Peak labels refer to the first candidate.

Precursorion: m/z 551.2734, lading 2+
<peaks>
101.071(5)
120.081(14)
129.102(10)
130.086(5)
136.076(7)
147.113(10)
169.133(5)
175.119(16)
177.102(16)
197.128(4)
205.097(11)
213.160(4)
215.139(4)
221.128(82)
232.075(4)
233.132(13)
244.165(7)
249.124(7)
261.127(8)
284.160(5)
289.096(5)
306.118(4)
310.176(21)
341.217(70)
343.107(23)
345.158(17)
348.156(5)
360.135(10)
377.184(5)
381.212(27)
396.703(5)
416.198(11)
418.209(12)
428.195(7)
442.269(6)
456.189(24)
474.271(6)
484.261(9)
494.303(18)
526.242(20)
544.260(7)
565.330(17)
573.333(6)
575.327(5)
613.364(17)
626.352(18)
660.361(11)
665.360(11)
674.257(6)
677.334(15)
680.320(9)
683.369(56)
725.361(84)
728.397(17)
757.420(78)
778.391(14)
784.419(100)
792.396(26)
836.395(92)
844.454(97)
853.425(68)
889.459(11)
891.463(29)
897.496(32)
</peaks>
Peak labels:
ion	m/z
y1+	147.113
y2+	310.176
y3+	381.212
y4+	494.303
y5+	565.330
y6+	725.361
y7+	853.425
b2+	249.124
b3+	377.184
y1-H2O+	129.102
y1-NH3+	130.086
y7-NH3+	836.395
a2+	221.128
internal-C[Carbamidomethyl]AL	345.158
internal-QC[Carbamidomethyl]A	360.135
internal-C[Carbamidomethyl]ALA	416.198
imm(Q)	101.071
imm(F)	120.081
imm(Y)	136.076
Match: TFQC[Carbamidomethyl]ALAYK 99%
Mods: carbamidomethylation on C4
Formula: C50H76N12O14S
Monoisotopic mass: 1100.5325 Da
Mass error: -0.2 ppm
Explained intensity: 37%
Bonds covered: 7 of 8
Precursor neutral mass: 1100.532 Da
Residues whose order the peaks leave open: T1-F2

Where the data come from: Taxonomy: Chlamydomonas reinhardtii. Sample details: material: cells, membrane-enriched pellet; treatment: UV-B; time: 16 h; medium: High Salt Medium. Proteolysis was carried out with trypsin. Run on Q Exactive HF.